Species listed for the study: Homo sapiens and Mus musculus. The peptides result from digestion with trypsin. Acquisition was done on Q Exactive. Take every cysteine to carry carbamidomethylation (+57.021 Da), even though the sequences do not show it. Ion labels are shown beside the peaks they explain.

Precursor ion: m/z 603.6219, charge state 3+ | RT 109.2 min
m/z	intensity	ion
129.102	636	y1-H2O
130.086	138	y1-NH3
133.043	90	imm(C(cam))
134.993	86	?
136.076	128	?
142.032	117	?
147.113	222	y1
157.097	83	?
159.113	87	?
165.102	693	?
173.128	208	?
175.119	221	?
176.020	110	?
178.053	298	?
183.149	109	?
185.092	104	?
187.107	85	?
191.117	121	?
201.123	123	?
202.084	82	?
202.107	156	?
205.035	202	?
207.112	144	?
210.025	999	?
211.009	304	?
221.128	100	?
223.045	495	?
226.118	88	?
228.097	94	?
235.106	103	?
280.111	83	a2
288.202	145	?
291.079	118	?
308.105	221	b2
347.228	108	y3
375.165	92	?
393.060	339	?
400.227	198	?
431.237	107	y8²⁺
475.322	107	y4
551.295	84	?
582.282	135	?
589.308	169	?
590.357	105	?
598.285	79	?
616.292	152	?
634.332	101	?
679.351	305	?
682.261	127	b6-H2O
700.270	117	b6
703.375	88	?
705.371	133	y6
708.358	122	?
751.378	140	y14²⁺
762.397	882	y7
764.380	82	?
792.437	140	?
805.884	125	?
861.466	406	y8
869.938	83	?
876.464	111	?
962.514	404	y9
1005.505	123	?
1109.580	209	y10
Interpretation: FCGTSFFTVGDDKTVK, 0.99
PTMs: only the fixed ones | Formula: C81H121N19O26S | Calculated monoisotopic mass: 1807.8451 Da | Precursor error: -0.7 ppm | Measured neutral mass: 1807.844 Da | Order taken from the database: F1-C2, G3-F6, T14-V15